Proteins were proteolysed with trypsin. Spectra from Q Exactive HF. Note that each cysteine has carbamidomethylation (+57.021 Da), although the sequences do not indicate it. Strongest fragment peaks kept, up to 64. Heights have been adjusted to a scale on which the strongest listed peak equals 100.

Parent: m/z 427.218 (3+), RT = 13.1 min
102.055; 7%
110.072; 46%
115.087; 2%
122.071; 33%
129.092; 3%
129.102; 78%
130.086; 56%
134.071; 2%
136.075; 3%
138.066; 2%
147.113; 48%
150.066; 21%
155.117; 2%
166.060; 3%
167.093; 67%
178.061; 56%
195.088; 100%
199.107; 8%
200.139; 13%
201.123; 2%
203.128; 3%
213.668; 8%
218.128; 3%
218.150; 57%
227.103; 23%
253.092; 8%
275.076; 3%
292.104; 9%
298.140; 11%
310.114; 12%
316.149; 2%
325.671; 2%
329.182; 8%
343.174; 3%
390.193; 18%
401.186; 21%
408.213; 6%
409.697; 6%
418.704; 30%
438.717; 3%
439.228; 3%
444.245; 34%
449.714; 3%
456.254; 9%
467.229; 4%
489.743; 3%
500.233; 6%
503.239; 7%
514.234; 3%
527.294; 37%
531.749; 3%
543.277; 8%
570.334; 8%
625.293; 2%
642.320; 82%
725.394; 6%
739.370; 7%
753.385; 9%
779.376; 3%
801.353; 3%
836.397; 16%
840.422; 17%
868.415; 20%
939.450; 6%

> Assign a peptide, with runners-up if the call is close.
GHDAIRADPEAK (very strong)

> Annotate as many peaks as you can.
195.09 = b2; 129.10 = y1-H2O; 167.09 = a2; 218.15 = y2; 130.09 = y1-NH3; 147.11 = y1; 110.07 = H immonium; 444.25 = y4; 418.70 = b8^2; 227.10 = int PE; 836.40 = b8; 200.14 = y2-H2O; 310.11 = b3; 298.14 = int PEA; 292.10 = b3-H2O; 456.25 = int DAIR; 543.28 = y10^2; 253.09 = int HD; 329.18 = y3-H2O; 199.11 = int PE-CO; 102.06 = E immonium; 408.21 = y11^3; 409.70 = b8-H2O^2; 467.23 = b9^2; 531.75 = b10^2; 343.17 = int RAD; 201.12 = y2-NH3; 325.67 = b6^2